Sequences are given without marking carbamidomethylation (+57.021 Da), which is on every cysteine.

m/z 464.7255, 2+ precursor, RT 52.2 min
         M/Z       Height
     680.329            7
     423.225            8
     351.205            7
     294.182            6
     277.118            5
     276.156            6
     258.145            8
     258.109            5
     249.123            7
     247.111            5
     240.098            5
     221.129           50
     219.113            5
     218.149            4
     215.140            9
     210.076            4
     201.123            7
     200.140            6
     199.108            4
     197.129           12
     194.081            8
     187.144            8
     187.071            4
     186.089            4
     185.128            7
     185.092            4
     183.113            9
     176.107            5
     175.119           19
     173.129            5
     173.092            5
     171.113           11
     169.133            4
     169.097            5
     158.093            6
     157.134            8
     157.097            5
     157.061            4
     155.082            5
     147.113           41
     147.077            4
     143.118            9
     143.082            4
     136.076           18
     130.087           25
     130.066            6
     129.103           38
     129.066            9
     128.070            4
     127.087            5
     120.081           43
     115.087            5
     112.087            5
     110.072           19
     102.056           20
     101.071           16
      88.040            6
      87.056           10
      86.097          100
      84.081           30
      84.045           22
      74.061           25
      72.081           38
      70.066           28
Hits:
#1 TFEQFEK, probable
Modified residues: none; Precursor mass error: +2.9 ppm; Intensity explained: 42%; Bond coverage: 4 of 6; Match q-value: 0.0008; Protein's organism: Caenorhabditis elegans; Residues the ladder does not order: T1-F2, E3-Q4
Peak annotations:
mz,ion
74.061,a1
84.045,imm. E-H2O
84.081,imm. K-NH3
101.071,imm. Q
102.056,imm. E
120.081,imm. F
129.103,y1-H2O
130.087,y1-NH3
147.113,y1
221.129,a2
249.123,b2
258.145,y2-H2O
276.156,y2
423.225,y3
680.329,y5

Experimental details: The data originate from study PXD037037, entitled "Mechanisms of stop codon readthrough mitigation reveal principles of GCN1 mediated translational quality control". The study's record names Caenorhabditis elegans and Homo sapiens. Proteins were subjected to digestion with trypsin. The instrument in this experiment was Q Exactive HF; ions were fragmented by HCD.